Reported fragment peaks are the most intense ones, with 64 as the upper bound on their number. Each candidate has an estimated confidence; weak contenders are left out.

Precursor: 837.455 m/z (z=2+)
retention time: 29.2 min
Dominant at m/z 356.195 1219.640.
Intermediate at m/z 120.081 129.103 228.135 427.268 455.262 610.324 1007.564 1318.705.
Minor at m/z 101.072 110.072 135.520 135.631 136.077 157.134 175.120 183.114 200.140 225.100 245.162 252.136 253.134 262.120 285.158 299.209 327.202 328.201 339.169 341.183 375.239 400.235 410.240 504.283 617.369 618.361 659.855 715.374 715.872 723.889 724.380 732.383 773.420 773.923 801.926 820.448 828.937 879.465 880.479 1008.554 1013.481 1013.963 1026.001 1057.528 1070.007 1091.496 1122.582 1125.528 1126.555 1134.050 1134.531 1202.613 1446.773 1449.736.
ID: AGVQVPDKFDLELSR
Estimated probability: 99%
PTMs: none
Calculated monoisotopic mass: 1672.8784 Da
Matched intensity: 70%
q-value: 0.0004
Source protein: nitrite reductase (cytochrome; ammonia-forming) (GFC01_16690, A0A6N7IW88)
Observed mass: 1672.895 Da
Identified fragments:
101.07 → a2
120.08 → immonium F
175.12 → y1
200.14 → a3
228.14 → b3
285.16 → internal-GVQ
327.20 → internal-VQV
328.20 → a4
339.17 → b4-NH3
341.18 → internal-PDK
356.20 → b4
375.24 → y3
427.27 → a5
455.26 → b5
504.28 → y4
610.32 → y10++
617.37 → y5
659.86 → y11++
715.37 → y6-NH3
723.89 → y12++
732.38 → y6
773.42 → y13++
773.92 → y13++ isotope
801.93 → y14++
828.94 → precursor-NH3++
879.47 → y7
1007.56 → y8
1057.53 → b10
1122.58 → y9
1202.61 → y10-NH3
1219.64 → y10
1318.71 → y11
1446.77 → y12

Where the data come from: Sample species: Desulfofundulus sp. TPOSR. The study asks which enzymes a newly isolated thermophilic sulfate reducer uses to oxidise methanol, since its methyl transferase operon is incomplete. Cells were grown with sulfate and methanol, ethanol or lactate as electron donor, in medium with or without cobalt and vitamin B12, and whole-cell proteomes were compared by label-free quantification. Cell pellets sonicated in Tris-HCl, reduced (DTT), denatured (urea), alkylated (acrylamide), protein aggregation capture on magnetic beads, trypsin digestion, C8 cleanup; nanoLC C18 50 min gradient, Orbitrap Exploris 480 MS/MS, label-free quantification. Sample conditions: strain: TPOSR (DSM 110707); genome: GCF_011393055.1; material: cells; treatment: methanol (20 mM) as electron donor; time: mid-exponential phase. Cleaved with trypsin. Tandem mass spectra were obtained on Orbitrap Exploris 480 by means of HCD fragmentation.